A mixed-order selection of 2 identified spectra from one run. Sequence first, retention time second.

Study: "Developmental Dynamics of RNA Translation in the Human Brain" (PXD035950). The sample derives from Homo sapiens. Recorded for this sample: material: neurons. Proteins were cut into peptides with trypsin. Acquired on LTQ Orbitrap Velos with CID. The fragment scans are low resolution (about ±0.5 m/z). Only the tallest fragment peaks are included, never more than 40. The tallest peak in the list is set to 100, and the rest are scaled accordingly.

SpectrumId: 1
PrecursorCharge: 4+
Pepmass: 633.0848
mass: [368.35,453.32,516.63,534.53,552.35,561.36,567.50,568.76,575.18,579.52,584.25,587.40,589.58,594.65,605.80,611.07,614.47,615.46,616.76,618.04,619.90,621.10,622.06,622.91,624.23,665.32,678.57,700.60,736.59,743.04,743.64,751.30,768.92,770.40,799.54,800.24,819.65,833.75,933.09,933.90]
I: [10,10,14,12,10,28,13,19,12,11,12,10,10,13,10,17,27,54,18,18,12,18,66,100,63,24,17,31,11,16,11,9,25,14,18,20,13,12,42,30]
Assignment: AHQQSIPAVLEIPSKEHPYDAAK (prob. 0.99)
Labelled peaks: {"552.35": "b5", "622.06": "y11²⁺", "622.91": "b17³⁺", "665.32": "b6", "678.57": "y12²⁺", "736.59": "b14²⁺", "743.04": "y13²⁺", "799.54": "y14²⁺", "933.09": "y17²⁺"}
Eluted at 67.0 min

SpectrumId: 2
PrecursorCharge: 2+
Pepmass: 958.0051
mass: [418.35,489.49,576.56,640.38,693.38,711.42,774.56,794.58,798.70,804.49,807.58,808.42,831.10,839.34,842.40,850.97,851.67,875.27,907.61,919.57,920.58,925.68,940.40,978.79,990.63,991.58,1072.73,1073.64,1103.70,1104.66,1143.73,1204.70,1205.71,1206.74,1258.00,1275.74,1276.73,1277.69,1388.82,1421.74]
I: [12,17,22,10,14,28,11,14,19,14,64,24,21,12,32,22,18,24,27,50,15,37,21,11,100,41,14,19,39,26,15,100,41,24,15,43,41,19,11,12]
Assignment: VDSPQLATLADEVSASLAK (prob. 0.99)
Labelled peaks: {"418.35": "y4", "489.49": "y5", "576.56": "y6", "640.38": "b6", "693.38": "b7-H2O", "711.42": "b7", "794.58": "b8-H2O", "798.70": "y16-H2O²⁺", "804.49": "y8", "807.58": "y16²⁺", "850.97": "y17²⁺", "907.61": "b9-H2O", "919.57": "y9", "920.58": "y9 M+1", "925.68": "b9", "990.63": "y10", "991.58": "y10 M+1", "1103.70": "y11", "1104.66": "y11 M+1", "1204.70": "y12", "1205.71": "y12 M+1", "1275.74": "y13", "1276.73": "y13 M+1", "1388.82": "y14"}
Eluted at 103.7 min